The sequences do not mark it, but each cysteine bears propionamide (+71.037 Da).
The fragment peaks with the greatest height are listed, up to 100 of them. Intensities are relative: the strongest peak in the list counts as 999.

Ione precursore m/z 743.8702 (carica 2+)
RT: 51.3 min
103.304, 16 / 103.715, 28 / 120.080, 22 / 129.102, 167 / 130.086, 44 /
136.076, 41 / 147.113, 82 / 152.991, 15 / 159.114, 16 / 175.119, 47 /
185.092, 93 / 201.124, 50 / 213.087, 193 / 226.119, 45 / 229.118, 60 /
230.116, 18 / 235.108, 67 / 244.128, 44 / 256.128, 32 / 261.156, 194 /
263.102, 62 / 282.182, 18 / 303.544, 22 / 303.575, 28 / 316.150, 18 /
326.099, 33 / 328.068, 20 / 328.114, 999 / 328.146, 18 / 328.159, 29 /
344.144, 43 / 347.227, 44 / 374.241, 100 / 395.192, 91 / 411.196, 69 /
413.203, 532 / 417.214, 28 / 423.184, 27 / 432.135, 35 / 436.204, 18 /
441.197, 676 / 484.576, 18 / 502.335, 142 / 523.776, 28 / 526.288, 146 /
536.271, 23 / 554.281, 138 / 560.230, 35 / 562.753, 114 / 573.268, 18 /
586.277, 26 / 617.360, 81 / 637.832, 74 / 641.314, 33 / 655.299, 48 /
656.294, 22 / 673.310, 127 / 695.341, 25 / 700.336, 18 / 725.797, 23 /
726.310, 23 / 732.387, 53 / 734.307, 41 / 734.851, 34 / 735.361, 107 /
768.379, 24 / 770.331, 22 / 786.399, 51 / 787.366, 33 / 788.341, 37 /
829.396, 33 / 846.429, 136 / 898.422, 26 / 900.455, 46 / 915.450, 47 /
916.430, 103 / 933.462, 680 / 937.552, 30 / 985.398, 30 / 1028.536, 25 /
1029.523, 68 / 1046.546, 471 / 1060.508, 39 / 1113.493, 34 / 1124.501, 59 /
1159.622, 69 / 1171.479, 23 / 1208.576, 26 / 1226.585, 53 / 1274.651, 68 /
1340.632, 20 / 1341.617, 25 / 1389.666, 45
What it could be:
  PDDIISNDDKLNK - very strong, 99%
Modifications: none; Molecular formula: C62H103N17O25; Monoisotopic mass: 1485.7311 Da; Backbone bonds with an ion: 12 of 12; Organism: Bos taurus; Order not shown by the fragments: none
Annotation:
| m/z | ion |
|---|---|
| 147.113 | y1+ |
| 261.156 | y2+ |
| 374.241 | y3+ |
| 502.335 | y4+ |
| 617.360 | y5+ |
| 732.387 | y6+ |
| 846.429 | y7+ |
| 933.462 | y8+ |
| 1046.546 | y9+ |
| 523.776 | y9++ |
| 1159.622 | y10+ |
| 1274.651 | y11+ |
| 637.832 | y11++ |
| 695.341 | y12++ |
| 213.087 | b2+ |
| 328.114 | b3+ |
| 441.197 | b4+ |
| 554.281 | b5+ |
| 641.314 | b6+ |
| 1113.493 | b10+ |
| 1226.585 | b11+ |
| 1340.632 | b12+ |
| 129.102 | y1-H2O+ |
| 130.086 | y1-NH3+ |
| 244.128 | y2-NH3+ |
| 829.396 | y7-NH3+ |
| 915.450 | y8-H2O+ |
| 916.430 | y8-NH3+ |
| 1028.536 | y9-H2O+ |
| 1029.523 | y9-NH3+ |
| 423.184 | b4-H2O+ |
| 536.271 | b5-H2O+ |
| 1208.576 | b11-H2O+ |
| 185.092 | a2+ |
| 413.203 | a4+ |
| 526.288 | a5+ |
| 735.361 | parent-NH3++ |
| 201.124 | internal IS |
| 229.118 | internal DI |
| 344.144 | internal DDI |
| 432.135 | internal SNDD |

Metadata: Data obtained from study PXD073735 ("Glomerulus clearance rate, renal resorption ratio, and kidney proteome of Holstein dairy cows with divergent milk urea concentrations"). The biological source of the sample is Bos taurus. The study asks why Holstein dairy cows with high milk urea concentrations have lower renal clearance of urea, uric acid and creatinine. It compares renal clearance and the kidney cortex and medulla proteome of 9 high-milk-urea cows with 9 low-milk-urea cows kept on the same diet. Digested with trypsin. The mass spectrometer used for acquisition was Q Exactive HF.